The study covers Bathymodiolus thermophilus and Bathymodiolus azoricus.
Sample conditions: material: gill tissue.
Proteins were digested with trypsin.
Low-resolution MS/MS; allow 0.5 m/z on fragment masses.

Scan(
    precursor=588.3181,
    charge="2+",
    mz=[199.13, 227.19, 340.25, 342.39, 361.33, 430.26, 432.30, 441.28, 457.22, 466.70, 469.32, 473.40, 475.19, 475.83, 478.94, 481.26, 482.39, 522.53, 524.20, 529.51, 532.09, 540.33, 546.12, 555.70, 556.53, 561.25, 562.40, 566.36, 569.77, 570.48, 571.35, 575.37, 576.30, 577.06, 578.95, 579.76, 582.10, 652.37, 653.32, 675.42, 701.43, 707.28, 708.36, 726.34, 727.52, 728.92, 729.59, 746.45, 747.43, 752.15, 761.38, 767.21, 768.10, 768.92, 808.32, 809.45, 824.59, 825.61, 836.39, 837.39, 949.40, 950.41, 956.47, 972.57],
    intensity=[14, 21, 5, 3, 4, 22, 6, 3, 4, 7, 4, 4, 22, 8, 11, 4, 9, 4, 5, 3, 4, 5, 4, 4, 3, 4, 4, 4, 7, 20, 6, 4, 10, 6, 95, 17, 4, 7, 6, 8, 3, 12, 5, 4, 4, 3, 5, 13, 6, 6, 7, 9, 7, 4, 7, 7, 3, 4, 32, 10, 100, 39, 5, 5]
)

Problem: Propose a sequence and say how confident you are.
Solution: IIIENYPEGK - secure

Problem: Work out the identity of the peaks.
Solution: 199.13 is a2 | 227.19 is b2 | 340.25 is b3 | 430.26 is y4 | 441.28 is a4 | 469.32 is b4 | 475.19 is y8++ | 566.36 is b5-NH3 | 575.37 is y5-H2O | 576.30 is y5-NH3 | 578.95 is precursor-H2O++ | 707.28 is y6 | 708.36 is y6 isotope | 746.45 is b6 | 747.43 is b6 isotope | 836.39 is y7 | 837.39 is y7 isotope | 949.40 is y8 | 950.41 is y8 isotope | 972.57 is b8

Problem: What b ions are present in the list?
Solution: b2, b3, b4, b6 and b8.